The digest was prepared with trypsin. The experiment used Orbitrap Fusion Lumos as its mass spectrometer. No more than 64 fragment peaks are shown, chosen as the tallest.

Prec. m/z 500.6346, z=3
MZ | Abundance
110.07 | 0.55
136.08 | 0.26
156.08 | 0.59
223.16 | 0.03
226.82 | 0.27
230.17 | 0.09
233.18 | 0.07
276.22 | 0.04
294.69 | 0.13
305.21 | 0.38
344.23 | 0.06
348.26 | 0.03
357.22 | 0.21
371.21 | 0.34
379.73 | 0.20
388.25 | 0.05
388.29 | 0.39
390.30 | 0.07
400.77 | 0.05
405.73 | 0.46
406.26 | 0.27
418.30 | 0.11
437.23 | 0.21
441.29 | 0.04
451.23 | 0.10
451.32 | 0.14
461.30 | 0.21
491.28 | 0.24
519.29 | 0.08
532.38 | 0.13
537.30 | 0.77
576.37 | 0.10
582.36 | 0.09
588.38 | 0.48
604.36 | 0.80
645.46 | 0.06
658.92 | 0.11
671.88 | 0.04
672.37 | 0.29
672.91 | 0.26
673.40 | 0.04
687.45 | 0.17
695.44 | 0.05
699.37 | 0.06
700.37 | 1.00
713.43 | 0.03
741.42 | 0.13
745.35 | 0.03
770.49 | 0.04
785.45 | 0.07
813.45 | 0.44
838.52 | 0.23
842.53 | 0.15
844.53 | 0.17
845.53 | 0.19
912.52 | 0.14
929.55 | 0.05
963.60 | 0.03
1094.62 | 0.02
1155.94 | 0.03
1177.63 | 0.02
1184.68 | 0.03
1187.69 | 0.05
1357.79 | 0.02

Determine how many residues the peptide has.
The peptide has 7 residues.

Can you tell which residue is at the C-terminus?
H, histidine.

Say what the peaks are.
ion	m/z
b3+	700.37
b2+	537.30
y1+	156.08
imm H	110.07
y2+	588.38
b4+	813.45
whole tag	305.21
a3+	672.37
b1+	406.26
b6++	672.91
imm Y	136.08
y3+	687.45
b5+	912.52
internal-VK(tmtpro)	532.38
y2++	294.69
b2-H2O+	519.29
a4+	785.45
internal-IVK(tmtpro)	645.46
y3++	344.23
y4++	400.77
y5+	963.60

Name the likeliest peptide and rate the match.
(tmtpro)-TMYIVK(tmtpro)H, confident